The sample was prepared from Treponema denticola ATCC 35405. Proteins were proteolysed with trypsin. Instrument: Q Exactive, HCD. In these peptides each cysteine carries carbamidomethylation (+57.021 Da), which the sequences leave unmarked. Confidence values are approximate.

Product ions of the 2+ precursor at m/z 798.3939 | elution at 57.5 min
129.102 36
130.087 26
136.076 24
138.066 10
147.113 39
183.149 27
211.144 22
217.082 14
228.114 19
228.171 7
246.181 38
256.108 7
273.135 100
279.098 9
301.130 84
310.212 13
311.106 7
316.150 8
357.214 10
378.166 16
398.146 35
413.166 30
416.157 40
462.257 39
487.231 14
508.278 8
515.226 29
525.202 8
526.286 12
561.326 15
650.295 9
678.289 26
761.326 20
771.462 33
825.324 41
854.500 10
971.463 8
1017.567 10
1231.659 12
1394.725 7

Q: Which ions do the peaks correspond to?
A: 147.11 [y1 +K], 246.18 [y2 +V], 462.26 [y4 +SE], 561.33 [y5 +V], 771.46 [y7 +PL], 301.13 [b2 +HY], 416.16 [b3 +D], 515.23 [b4 +V], 678.29 [b5 +Y], 825.32 [b6 +M(ox)], 413.17 [b6 2+], 129.10 [y1-H2O], 130.09 [y1-NH3], 228.17 [y2-H2O], 357.21 [y3-H2O], 854.50 [y8-CH4SO], 1017.57 [y9-CH4SO], 1231.66 [y11-CH4SO], 1394.73 [y12-CH4SO], 398.15 [b3-H2O], 761.33 [b6-CH4SO], 971.46 [b8-CH4SO], 273.14 [a2], 487.23 [a4], 650.30 [a5], 183.15 [int PL-CO], 211.14 [int PL], 217.08 [int SE], 279.10 [int YD], 310.21 [int PLV], 311.11 [int YM(ox)], 316.15 [int VSE], 378.17 [int YDV], 525.20 [int DVYM(ox)], 526.29 [int PLVSE], 136.08 [Imm-Y]

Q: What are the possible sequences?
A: {"HYDVYM(ox)PLVSEVK": "high, 99%"}

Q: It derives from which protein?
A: Oligopeptidase F (pepF, Q73JD6), residues 327 to 339.

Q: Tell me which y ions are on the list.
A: y1, y2, y4, y5 and y7.

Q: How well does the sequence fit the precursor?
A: Error +2.0 ppm vs. calculated m/z 798.3923.